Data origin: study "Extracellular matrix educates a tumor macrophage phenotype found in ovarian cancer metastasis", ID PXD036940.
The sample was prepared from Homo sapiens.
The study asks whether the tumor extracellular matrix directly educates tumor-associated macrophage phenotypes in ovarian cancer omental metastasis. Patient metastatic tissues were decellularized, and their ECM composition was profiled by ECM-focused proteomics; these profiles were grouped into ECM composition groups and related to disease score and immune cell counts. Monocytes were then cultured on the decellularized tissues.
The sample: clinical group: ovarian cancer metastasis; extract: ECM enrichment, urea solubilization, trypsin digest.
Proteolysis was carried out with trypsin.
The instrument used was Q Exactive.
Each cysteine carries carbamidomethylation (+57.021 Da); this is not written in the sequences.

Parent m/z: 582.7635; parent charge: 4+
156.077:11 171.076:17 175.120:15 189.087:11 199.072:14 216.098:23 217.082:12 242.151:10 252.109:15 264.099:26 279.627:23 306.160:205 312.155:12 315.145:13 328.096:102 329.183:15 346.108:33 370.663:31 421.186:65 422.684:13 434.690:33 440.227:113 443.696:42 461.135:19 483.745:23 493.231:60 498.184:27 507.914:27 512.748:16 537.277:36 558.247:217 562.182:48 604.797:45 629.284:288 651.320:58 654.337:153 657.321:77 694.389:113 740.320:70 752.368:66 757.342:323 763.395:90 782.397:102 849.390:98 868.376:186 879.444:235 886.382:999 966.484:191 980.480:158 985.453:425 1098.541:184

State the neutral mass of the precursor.
The expression (m/z − 1.00728) × 4 evaluates to 2327.025 Da.

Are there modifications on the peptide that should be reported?
Yes. Modification list: oxidation on M3.

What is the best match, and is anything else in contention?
{"ESM[Oxidation]DTINHASQLVEQAHDMR": "confident"}

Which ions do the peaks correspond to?
175.120 y1, 189.087 a2, 199.072 b2-H2O, 216.098 int SQ, 217.082 b2, 242.151 int QL, 252.109 int NH, 279.627 y4²⁺, 306.160 y2, 315.145 y5²⁺, 329.183 int TIN, 346.108 b3-H2O, 370.663 y6-NH3²⁺, 421.186 y3, 434.690 y7-H2O²⁺, 443.696 y7²⁺, 461.135 b4-H2O, 493.231 y8²⁺, 507.914 y13³⁺, 558.247 y4, 562.182 b5-H2O, 604.797 y10-H2O²⁺, 629.284 y5, 657.321 y11²⁺, 740.320 y6-NH3, 752.368 y13-H2O²⁺, 757.342 y6, 868.376 y7-H2O, 886.382 y7, 985.453 y8, 1098.541 y9

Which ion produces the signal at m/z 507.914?
The peak at m/z 507.914 is the ion y13³⁺, which here means the last 13 residues (HASQLVEQAHDMR), charge 3+.

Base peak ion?
The signal at m/z 886.382 is annotated y7: the last 7 residues (EQAHDMR), charge 1+.

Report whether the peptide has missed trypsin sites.
Missed cleavages: none.

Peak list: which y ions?
y1, y2, y3, y4, y5, y6, y7, y8, y9, y11 and y13.